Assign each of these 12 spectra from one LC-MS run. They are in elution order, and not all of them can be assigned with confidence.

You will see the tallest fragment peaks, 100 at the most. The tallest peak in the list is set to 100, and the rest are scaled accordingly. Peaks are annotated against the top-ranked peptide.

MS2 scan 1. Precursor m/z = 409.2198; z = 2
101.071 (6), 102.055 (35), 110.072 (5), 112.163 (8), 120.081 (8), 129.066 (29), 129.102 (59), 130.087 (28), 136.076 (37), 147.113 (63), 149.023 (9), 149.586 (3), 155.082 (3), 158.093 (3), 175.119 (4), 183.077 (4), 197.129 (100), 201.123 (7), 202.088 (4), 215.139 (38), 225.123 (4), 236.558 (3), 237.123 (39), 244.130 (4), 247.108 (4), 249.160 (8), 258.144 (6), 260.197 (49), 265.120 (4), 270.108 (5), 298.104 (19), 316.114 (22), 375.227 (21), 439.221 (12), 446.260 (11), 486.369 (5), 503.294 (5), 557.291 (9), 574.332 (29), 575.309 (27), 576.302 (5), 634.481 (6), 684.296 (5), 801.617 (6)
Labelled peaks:
147.11,y1 +K
260.20,y2 +I
375.23,y3 +D
446.26,y4 +A
575.31,y5 +E
129.10,y1-H2O
130.09,y1-NH3
557.29,y5-H2O
225.12,b2-H2O
102.06,a1
215.14,a2
298.10,int EAD-H2O
316.11,int EAD
Best hit: EIEADIK
Match confidence: highly likely, 90%

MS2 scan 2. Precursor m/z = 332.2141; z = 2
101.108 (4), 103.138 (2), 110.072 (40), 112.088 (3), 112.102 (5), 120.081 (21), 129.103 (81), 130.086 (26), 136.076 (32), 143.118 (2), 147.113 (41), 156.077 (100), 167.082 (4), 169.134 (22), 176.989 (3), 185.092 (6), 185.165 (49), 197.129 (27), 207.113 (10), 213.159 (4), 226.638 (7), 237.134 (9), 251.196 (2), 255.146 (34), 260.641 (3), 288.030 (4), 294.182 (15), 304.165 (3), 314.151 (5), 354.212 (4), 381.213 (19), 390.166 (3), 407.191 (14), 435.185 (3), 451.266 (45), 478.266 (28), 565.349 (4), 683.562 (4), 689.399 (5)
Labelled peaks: -
Best hit: no peptide assigned

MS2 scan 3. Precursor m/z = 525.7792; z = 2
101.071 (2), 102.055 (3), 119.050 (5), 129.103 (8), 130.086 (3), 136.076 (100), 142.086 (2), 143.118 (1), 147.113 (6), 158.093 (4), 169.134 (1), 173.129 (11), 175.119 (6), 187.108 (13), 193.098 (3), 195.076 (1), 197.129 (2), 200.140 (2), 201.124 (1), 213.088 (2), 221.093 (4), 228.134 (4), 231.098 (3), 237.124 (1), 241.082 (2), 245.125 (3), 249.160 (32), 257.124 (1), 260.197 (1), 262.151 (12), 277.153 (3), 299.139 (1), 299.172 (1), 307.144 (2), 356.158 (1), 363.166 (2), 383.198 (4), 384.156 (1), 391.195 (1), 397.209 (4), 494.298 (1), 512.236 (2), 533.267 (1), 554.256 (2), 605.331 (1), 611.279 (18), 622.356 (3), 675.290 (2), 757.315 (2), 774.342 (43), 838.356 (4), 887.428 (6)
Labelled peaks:
147.11,y1 +K
260.20,y2 +I
494.30,y4 +AY
622.36,y5 +Q
129.10,y1-H2O
130.09,y1-NH3
605.33,y5-NH3
241.08,b2-H2O
611.28,b6-NH3
774.34,b7-NH3
887.43,b8-NH3
102.06,a1
231.10,a2
200.14,int VQ-CO
228.13,int VQ
249.16,int YI-CO
277.15,int YI
299.17,int AVQ
363.17,int QAY
101.07,imm. Q
136.08,imm. Y
Best hit: EEAVQAYIK
Match confidence: about even, 60%

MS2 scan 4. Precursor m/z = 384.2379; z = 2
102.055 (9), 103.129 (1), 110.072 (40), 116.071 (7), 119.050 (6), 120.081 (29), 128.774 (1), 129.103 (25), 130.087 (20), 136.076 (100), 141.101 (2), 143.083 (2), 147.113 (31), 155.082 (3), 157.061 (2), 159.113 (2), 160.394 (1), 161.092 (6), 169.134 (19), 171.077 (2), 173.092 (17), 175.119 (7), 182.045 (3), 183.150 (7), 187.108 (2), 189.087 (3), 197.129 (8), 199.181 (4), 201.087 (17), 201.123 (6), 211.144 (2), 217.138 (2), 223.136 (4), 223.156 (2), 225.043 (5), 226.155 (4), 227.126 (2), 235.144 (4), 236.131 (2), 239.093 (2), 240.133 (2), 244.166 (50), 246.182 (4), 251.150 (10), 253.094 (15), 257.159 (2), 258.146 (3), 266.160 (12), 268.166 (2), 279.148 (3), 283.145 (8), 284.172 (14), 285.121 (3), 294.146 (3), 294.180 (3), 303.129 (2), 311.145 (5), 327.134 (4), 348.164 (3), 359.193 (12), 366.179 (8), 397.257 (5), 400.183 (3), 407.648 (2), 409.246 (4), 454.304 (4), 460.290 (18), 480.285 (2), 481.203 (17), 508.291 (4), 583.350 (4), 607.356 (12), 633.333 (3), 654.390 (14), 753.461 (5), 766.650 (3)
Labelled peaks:
147.11,y1 +K
244.17,y2 +P
454.30,y4 +PI
201.09,b2 +AE
129.10,y1-H2O
130.09,y1-NH3
226.16,y2-H2O
173.09,a2
102.06,imm. E
Best hit: AEIPIPK
Match confidence: about even, 45%
Likely also present: TSNPVASVLHK, charge 3, m/z 384.88; its peaks: b2 189.09, y2 284.17, b3 303.13, y3 397.26, b4 400.18, y6 654.39, y7 753.46

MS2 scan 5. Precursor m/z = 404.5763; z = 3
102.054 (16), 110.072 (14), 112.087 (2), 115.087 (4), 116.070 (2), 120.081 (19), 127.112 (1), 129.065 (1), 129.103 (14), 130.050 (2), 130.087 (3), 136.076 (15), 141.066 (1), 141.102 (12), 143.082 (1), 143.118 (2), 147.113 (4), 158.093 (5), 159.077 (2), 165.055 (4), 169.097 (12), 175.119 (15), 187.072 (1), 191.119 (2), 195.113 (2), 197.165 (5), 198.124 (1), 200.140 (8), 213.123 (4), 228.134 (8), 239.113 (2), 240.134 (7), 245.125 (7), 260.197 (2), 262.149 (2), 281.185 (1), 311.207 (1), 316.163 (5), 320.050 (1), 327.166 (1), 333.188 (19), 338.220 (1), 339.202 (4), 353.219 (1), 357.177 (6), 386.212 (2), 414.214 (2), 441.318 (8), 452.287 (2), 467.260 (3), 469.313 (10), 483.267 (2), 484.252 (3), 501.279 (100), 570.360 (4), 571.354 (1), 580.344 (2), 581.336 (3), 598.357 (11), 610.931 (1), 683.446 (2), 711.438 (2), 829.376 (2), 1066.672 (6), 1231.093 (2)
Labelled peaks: -
Best hit: no confident match

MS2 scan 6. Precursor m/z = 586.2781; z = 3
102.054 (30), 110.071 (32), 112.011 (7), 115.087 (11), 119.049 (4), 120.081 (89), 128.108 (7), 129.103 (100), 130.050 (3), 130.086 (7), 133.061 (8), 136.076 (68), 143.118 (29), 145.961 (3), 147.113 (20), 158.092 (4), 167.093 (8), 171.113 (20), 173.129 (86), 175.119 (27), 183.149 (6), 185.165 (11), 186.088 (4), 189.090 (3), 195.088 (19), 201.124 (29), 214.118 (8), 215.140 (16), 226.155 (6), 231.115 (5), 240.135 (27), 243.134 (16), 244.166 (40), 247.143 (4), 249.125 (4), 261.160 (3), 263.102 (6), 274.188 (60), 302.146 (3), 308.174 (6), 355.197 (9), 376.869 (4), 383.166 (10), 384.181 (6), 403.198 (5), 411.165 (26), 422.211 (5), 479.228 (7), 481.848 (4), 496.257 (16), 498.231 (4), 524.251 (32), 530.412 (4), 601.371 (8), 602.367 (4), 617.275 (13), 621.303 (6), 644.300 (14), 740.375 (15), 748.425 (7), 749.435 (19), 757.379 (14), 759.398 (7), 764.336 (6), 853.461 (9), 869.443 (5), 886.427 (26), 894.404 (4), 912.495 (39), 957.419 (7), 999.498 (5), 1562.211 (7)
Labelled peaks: -
Best hit: no peptide assigned

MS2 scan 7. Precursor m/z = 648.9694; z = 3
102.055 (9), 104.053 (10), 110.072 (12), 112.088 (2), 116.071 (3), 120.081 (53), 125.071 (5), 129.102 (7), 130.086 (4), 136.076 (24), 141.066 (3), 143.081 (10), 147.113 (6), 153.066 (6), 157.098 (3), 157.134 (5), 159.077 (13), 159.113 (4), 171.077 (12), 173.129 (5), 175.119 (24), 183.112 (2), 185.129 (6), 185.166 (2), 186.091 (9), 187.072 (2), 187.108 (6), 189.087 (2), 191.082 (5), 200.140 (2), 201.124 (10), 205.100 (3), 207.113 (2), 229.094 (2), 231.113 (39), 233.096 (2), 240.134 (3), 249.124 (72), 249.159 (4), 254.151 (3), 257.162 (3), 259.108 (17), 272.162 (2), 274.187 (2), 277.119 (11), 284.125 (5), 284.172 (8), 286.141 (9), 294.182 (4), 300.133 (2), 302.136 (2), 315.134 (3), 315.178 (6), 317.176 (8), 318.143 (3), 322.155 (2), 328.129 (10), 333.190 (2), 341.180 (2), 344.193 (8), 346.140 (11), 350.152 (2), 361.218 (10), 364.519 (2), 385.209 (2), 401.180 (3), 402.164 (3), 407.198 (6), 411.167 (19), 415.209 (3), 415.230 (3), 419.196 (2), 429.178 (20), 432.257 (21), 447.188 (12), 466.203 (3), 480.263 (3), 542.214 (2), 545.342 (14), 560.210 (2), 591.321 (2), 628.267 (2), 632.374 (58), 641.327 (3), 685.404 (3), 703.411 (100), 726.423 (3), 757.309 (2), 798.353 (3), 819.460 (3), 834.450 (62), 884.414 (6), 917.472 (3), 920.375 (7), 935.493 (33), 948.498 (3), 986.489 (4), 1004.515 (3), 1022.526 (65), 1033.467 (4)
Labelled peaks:
147.11,y1 +K
284.17,y2 +H
628.27,y5 +DND
757.31,y6 +E
920.38,y7 +Y
1033.47,y8 +L
187.07,b2 +DA
129.10,y1-H2O
130.09,y1-NH3
159.08,a2
102.06,imm. E
110.07,imm. H
136.08,imm. Y
Best hit: DANNIDGIVLYEDNDHK
Match confidence: about even, 55%
Likely also present: EFSTMASLASVR, charge 2, m/z 649.83; its peaks: y1 175.12, y2 274.19, b2 277.12, y3 361.22, y4 432.26, y5 545.34, y6 632.37, y7 703.41, y8 834.45, y9 935.49, y10 1022.53

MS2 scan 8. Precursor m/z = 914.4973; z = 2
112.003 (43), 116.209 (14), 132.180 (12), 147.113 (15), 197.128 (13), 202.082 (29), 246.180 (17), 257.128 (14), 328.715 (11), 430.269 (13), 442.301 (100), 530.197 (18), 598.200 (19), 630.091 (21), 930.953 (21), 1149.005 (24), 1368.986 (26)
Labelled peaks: -
Best hit: no peptide assigned

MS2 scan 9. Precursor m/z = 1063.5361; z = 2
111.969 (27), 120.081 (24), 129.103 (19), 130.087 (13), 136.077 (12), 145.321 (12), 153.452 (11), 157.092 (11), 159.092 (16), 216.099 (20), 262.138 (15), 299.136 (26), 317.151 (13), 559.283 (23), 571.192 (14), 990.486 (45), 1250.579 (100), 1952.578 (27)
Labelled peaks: -
Best hit: no peptide assigned

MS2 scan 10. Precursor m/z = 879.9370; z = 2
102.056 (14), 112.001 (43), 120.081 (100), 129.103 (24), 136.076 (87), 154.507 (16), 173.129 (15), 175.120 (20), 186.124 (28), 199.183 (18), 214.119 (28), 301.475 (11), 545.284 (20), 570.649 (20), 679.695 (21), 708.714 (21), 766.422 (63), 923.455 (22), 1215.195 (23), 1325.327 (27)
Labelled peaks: -
Best hit: no peptide assigned

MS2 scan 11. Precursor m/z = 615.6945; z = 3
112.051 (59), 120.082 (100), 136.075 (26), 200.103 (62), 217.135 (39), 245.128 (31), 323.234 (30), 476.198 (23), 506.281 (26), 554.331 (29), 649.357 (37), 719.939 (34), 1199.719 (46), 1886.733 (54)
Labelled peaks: -
Best hit: unknown

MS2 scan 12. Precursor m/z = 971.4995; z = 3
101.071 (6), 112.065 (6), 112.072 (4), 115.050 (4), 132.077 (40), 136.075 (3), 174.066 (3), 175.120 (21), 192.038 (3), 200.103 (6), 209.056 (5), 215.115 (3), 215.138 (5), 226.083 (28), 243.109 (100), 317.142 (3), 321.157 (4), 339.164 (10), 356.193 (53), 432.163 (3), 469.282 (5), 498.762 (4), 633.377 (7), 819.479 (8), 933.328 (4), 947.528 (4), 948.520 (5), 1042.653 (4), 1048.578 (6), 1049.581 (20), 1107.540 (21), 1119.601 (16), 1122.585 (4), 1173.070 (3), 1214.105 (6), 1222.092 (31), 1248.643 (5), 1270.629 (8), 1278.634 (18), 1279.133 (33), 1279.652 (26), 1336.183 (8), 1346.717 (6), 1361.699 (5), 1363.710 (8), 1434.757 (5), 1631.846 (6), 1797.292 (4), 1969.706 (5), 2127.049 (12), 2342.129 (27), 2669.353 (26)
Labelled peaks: -
Best hit: not identified

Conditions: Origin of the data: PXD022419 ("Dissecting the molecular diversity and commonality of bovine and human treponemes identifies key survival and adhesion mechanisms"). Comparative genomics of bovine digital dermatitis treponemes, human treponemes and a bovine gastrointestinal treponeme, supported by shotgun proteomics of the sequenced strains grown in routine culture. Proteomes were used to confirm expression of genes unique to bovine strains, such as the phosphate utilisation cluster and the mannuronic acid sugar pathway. Experimental condition: organism: Treponema pedis; material: cell pellet. Proteolysis was carried out with trypsin. The measurements were made on Q Exactive.